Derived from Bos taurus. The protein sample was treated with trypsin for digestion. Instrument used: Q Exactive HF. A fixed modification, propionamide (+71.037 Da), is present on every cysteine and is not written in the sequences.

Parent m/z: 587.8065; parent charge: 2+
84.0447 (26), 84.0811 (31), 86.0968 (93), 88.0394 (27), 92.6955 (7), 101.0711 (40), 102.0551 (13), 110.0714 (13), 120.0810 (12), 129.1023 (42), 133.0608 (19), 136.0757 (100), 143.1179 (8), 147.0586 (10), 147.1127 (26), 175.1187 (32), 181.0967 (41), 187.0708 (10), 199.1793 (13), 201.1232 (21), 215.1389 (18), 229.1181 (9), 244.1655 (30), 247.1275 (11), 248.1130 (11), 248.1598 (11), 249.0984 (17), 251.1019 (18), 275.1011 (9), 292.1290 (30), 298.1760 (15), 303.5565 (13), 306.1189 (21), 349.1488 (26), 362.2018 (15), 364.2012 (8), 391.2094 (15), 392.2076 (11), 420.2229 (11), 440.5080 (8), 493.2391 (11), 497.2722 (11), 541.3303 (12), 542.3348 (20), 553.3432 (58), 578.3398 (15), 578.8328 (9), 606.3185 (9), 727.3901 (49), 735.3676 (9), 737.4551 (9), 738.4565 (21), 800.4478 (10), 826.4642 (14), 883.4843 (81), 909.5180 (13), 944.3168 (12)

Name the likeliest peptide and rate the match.
1) YQGVCPPLAR, 99%

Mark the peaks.
175.1187 (y1); 553.3432 (y5); 727.3901 (y6); 364.2012 (y6^2+); 826.4642 (y7); 883.4843 (y8); 292.1290 (b2); 349.1488 (b3); 275.1011 (b2-NH3); 84.0447 (imm. Q-NH3); 86.0968 (imm. L/I); 101.0711 (imm. Q); 136.0757 (imm. Y)